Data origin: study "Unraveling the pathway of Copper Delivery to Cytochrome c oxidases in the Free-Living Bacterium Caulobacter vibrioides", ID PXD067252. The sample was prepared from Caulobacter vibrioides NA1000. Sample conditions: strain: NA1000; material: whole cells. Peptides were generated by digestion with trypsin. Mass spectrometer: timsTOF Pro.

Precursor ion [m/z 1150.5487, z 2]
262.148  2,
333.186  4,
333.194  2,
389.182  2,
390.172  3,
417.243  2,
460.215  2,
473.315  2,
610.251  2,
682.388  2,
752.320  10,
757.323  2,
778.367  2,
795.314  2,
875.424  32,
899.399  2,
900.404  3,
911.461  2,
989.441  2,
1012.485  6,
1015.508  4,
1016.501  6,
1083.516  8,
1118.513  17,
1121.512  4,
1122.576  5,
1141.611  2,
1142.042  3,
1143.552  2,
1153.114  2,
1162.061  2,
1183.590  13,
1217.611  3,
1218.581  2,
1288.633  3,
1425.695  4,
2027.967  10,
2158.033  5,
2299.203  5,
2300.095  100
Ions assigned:
m/z 262.15: y2 +SR
m/z 333.19: y3 +A
m/z 778.37: y8
m/z 875.42: y9 +P
m/z 1118.51: y11 +GW
m/z 1217.61: y12 +V
m/z 1288.63: y13 +A
m/z 2158.03: y20
m/z 752.32: b7
m/z 899.40: b8 +F
m/z 1012.49: b9 +L
m/z 1083.52: b10 +A
m/z 1425.70: b13 +VGW
m/z 1142.04: precursor-NH3^2
m/z 2300.10: precursor
Peptide: AAEPYGYFLAVGWPSGSDVASR (weak, 45%); alternatively AAEPYGYFIAVGWPSGSDVASR (weak, 45%)
I/L variants: identical fragment masses.